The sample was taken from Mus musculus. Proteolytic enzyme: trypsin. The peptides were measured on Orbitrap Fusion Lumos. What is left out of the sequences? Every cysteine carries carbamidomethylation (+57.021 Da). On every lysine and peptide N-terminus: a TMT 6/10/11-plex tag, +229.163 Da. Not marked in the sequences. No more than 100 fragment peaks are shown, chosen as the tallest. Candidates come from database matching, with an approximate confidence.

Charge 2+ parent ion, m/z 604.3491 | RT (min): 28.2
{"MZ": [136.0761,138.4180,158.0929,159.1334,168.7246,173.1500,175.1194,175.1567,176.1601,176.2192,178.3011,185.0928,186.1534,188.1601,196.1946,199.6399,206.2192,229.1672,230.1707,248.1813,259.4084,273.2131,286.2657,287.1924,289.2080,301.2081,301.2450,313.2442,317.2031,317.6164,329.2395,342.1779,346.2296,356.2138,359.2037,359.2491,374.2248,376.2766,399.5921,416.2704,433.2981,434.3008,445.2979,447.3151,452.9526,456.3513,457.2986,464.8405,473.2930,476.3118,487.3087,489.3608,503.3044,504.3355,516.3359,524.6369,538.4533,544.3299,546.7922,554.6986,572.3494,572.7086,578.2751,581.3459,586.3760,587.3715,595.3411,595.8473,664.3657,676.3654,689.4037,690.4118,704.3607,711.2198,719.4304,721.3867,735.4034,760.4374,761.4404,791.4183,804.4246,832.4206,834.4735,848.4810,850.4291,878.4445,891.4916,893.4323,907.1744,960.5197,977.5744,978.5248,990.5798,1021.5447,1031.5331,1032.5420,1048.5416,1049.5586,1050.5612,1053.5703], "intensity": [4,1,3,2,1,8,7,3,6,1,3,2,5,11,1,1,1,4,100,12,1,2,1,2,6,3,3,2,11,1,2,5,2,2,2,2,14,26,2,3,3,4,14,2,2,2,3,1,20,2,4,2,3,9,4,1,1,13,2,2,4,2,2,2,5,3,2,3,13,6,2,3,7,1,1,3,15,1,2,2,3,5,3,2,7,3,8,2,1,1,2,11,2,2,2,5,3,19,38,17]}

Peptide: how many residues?
It contains 7 residues.

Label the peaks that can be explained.
y1 +K (376.2766); y2 +Q (504.3355); y3 +C (664.3657); y4 +A (735.4034); y5 +V (834.4735); y6 +G (891.4916); b1 +S (317.2031); b2 +G (374.2248); b3 +V (473.2930); b4 +A (544.3299); b5 +C (704.3607); b6 +Q (832.4206); y1-NH3 (359.2491); y2-NH3 (487.3087); b2-H2O (356.2138); a1 (289.2080); a2 (346.2296); a3 (445.2979); a4 (516.3359); a5 (676.3654); a6 (804.4246); precursor-H2O++ (595.3411); cleaved tag (230.1707); precursor-H2O++ isotope (595.8473)

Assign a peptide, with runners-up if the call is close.
SGVACQK (99%)

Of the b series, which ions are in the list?
b1, b2, b3, b4, b5 and b6.

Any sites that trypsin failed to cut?
It has none.

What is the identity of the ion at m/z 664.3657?
Identity of m/z 664.3657: y3 - the last 3 residues (CQK), charge 1+.